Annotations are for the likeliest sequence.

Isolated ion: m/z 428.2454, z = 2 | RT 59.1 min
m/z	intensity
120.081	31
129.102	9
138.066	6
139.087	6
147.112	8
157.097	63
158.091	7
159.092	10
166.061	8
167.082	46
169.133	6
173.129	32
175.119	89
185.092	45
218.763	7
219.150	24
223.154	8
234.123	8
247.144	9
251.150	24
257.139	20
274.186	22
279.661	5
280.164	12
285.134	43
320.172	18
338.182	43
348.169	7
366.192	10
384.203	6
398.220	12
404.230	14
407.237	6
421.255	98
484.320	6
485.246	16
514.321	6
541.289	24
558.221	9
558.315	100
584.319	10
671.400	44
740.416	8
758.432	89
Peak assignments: 175.119 [y1], 274.186 [y2], 421.255 [y3], 558.315 [y4], 279.661 [y4^2+], 671.400 [y5], 758.432 [y6], 185.092 [b2], 158.091 [y1-NH3], 404.230 [y3-NH3], 541.289 [y4-NH3], 740.416 [y6-H2O], 167.082 [b2-H2O], 280.164 [b3-H2O], 157.097 [a2], 219.150 [internal-FV-CO], 223.154 [internal-LH-CO], 247.144 [internal-FV], 251.150 [internal-LH], 257.139 [internal-HF-CO], 285.134 [internal-HF], 320.172 [internal-SLH-H2O], 338.182 [internal-SLH], 384.203 [internal-HFV], 398.220 [internal-LHF], 120.081 [F immonium]
ID: PSLHFVR [99%]
PTMs: none; Elemental formula: C40H62N12O9; Theoretical neutral mass: 854.4763 Da; Explained intensity: 84%; Bonds covered: 6 of 6; From protein: Ferrochelatase (hemH, B4F1Q1); Position in protein: 154-160; Taxon: Proteus mirabilis; Peptide ends: one end was not made by the enzyme

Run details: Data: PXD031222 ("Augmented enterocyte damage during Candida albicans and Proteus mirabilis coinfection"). Organisms in this study: Candida albicans and Proteus mirabilis HI4320. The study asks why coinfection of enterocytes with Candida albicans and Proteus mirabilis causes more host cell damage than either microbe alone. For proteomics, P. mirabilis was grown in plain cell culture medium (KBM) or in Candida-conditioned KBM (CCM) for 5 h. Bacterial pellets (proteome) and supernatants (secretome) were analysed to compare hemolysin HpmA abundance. The sample: strain: HI4320; medium: KBM cell culture medium; treatment: none (unconditioned medium); time: 5 h. Peptides were produced with trypsin as the protease. Instrument | Q Exactive HF.